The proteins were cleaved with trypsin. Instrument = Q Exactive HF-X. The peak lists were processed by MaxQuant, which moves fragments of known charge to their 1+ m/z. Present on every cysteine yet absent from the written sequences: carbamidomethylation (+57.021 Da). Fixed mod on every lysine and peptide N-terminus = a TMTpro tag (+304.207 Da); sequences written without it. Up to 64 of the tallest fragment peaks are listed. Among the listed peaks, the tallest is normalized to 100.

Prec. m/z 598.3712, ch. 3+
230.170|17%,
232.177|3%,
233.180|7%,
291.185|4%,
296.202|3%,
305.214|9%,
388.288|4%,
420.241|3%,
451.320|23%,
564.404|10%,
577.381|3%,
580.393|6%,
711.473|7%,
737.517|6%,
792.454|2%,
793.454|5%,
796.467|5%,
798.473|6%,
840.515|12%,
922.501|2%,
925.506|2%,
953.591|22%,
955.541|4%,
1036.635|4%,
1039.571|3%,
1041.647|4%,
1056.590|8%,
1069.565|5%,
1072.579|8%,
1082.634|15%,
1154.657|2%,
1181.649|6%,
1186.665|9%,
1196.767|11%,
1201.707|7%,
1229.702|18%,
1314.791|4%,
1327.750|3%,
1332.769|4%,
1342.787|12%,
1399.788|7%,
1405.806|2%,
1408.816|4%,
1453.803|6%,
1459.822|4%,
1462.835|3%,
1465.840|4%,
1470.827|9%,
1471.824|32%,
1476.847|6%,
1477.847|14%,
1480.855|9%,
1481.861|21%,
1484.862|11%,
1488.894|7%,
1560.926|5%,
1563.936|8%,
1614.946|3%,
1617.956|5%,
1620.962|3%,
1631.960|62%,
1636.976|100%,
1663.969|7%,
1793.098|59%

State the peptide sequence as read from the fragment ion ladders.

The precursor, m/z 598.3712 with charge state 3+, has neutral mass 1792.092 Da.

y series, read from the C-terminus, starting from water plus a proton (19.018):
y1 451.320: +432.302 = K(+304.21)
y2 564.404: +113.084 = L/I
y3 711.473: +147.069 = F
y4 840.515: +129.042 = E
y5 955.541: +115.026 = D
y6 1056.590: +101.049 = T
Between the last y ion and the whole peptide (MH+): 736.51 = K(+304.21) with the terminal +304.21

Reading the b ions from the N-terminus, with a proton (1.007) as the start:
b1 737.517: +736.510 = K(+304.21) with the terminal +304.21
b3 953.591: +216.074 = perhaps D + T, or E + S (order unknown)
b4 1082.634: +129.043 = E
b5 1229.702: +147.068 = F
b6 1342.787: +113.085 = L/I
Mass difference, last b ion to MH+ minus H2O: 432.30 = K(+304.21)

The spectrum matches KTDEFIK, whose calculated mass is 1792.092 Da. The masses do not tell L from I, so that choice is not read from the ladders.

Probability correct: 99%
Fragment matches:
tag ion: 305.214
y(1): 451.320
y(2): 564.404
y(3): 711.473
b(1): 737.517
y(4): 840.515
b(3): 953.591
y(5): 955.541
y(6)-NH3: 1039.571
y(6): 1056.590
b(4): 1082.634
a(5): 1201.707
b(5): 1229.702
a(6): 1314.791
b(6): 1342.787
prec: 1793.098